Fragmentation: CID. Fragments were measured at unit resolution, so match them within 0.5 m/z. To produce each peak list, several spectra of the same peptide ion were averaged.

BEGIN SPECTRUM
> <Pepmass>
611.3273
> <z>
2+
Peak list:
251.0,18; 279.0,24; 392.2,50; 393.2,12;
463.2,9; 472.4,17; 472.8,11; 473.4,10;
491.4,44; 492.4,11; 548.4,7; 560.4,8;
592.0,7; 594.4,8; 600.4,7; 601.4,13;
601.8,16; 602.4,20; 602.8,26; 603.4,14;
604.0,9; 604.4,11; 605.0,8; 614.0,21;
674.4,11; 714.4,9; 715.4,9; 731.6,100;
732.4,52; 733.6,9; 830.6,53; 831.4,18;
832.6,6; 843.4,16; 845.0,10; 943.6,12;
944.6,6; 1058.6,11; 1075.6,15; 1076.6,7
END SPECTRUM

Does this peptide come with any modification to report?
No reportable modification.

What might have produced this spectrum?
1. DYLVGNSNLVK | 0.99

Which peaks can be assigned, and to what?
y4	473.4
y5	560.4
y6	674.4
y7	731.6
y8	830.6
y9	943.6
y9++	472.4
b2	279.0
b3	392.2
b4	491.4
b5	548.4
b10	1075.6
y7-NH3	714.4
b10-NH3	1058.6
precursor-H2O++	602.4
b3 M+1	393.2
b4 M+1	492.4
y7 M+1	732.4
y8 M+1	831.4
y9 M+1	944.6
b10 M+1	1076.6

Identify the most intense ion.
m/z 731.6 is y7: the last 7 residues (GNSNLVK), charge 1+.

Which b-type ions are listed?
b2, b3, b4, b5 and b10.